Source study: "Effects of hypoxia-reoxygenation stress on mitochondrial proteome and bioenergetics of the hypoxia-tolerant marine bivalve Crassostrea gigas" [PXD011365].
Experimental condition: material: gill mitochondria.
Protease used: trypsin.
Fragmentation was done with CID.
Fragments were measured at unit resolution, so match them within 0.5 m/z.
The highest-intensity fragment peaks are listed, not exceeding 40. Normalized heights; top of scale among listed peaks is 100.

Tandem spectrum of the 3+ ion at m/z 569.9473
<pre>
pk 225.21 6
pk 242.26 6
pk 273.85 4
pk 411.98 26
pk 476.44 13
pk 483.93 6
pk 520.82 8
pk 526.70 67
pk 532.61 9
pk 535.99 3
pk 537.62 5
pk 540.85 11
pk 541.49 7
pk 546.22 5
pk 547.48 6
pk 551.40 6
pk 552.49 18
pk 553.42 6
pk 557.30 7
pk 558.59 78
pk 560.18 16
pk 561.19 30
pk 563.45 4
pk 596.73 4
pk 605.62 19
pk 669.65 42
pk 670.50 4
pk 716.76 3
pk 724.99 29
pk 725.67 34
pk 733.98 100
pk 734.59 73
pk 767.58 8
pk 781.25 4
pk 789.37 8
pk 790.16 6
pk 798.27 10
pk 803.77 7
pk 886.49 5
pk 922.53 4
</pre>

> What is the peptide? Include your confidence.
LQEKEEEFENTRR
Match confidence: 99%

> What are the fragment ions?
| m/z | ion |
|---|---|
| 733.98 | y11²⁺ |
| 669.65 | y10²⁺ |
| 724.99 | y11-H2O²⁺ |
| 411.98 | y6²⁺ |
| 605.62 | y9²⁺ |
| 476.44 | y7²⁺ |
| 540.85 | y8²⁺ |
| 798.27 | y12²⁺ |
| 532.61 | y12³⁺ or y8-NH3²⁺ |
| 789.37 | y12-NH3²⁺ or y12-H2O²⁺ |
| 767.58 | b12²⁺ |
| 225.21 | b2-NH3 |
| 242.26 | b2 |
| 546.22 | y4 |
| 886.49 | b7 |
| 273.85 | y4²⁺ |

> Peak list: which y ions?
y4, y6, y7, y8, y9, y10, y11 and y12.

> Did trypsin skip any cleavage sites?
The sequence shows 2: after K4 and R12.

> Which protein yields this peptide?
Paramyosin (A0A8W8M4N2), residues 18 to 30.